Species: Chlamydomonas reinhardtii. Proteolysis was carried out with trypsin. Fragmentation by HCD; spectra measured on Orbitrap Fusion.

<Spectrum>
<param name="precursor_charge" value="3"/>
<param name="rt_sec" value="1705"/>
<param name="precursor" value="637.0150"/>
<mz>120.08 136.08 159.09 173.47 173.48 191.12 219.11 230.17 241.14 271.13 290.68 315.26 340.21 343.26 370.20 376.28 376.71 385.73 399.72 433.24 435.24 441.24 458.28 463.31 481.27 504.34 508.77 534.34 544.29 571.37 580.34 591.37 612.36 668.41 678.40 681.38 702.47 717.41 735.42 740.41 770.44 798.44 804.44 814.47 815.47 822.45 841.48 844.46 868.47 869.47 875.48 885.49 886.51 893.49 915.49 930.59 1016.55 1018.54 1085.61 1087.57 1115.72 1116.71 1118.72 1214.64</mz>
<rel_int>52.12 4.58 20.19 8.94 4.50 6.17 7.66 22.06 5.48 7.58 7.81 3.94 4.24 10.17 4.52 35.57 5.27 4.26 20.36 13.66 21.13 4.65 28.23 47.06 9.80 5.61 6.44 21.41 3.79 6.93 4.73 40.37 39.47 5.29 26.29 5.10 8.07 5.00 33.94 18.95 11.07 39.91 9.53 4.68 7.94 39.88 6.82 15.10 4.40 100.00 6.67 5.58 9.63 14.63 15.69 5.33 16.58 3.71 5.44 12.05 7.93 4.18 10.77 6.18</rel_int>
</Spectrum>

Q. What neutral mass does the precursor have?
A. Neutral mass = 3 × (m/z − 1.00728) = 1908.023 Da.

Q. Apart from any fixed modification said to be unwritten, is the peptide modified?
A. Yes: a TMT 6/10/11-plex tag on the N-terminus and a TMT 6/10/11-plex tag on K15.

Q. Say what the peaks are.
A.
- y1+ +K[TMT6plex], 376.28
- y2+ +S, 463.31
- y3+ +A, 534.34
- y4+ +G, 591.37
- y5+ +S, 678.40
- y6+ +G, 735.42
- y7+ +S, 822.45
- y8+ +A, 893.49
- b1+ +[TMT6plex]-L, 343.26
- b2+ +D, 458.28
- b4+ +PG, 612.36
- b5+ +W, 798.44
- b6+ +A, 869.47
- b7+ +F, 1016.55
- b8+ +A, 1087.57
- y6-H2O+, 717.41
- y7-H2O+, 804.44
- y8-H2O+, 875.48
- a1+, 315.26
- a5+, 770.44
- a6+, 841.48
- int. AF-CO, 191.12
- int. AF, 219.11
- F immonium, 120.08
- W immonium, 159.09
- cleaved tag, 230.17

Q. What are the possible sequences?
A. [TMT6plex]-LDPGWAFASGSGASK[TMT6plex]
Reliability: firm, 99%
Lower-ranked matches: none close

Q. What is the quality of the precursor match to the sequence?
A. Theory gives m/z 637.0122; the error is then +4.4 ppm.

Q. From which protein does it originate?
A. Uncharacterized protein (CHLRE_14g613800v5, A0A2K3CXF9), residues 169 to 183.

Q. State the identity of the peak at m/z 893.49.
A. m/z 893.49 is identified as y8+, representing the last 8 residues (ASGSGASK), charge 1+.